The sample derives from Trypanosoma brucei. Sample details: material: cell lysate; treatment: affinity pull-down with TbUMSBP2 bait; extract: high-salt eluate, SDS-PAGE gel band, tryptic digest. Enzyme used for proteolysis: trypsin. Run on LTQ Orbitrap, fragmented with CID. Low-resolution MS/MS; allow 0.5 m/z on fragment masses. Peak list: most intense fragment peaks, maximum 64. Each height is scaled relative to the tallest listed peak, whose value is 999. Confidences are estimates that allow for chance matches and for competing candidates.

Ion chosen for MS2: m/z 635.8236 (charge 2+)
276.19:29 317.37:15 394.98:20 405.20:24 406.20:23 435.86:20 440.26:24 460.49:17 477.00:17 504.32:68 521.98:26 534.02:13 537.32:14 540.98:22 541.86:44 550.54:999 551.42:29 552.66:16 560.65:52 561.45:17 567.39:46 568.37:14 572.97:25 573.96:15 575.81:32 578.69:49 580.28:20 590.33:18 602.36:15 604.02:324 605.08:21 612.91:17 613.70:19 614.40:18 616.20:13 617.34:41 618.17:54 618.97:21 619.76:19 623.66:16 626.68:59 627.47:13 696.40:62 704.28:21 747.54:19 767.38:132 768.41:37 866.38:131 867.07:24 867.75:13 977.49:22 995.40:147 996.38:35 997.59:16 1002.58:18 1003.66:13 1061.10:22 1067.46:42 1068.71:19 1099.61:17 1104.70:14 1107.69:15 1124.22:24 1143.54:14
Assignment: M[+15.9949]KEVAESYLGK (99%)
Mods: oxidation on M1
Error: +4.1 ppm
Matched intensity: 25%
Bonds covered: 6 of 10
Protein match: Heat shock 70 kDa protein 4 (P11145)
Observed mass: 1269.633 Da
Ions assigned: 276.19: b2, 405.20: b3, 504.32: b4, 567.39: y5, 568.37: y5 isotope, 696.40: y6, 704.28: b6, 767.38: y7, 768.41: y7 isotope, 866.38: y8, 977.49: y9-H2O, 995.40: y9, 996.38: y9 isotope, 1067.46: b9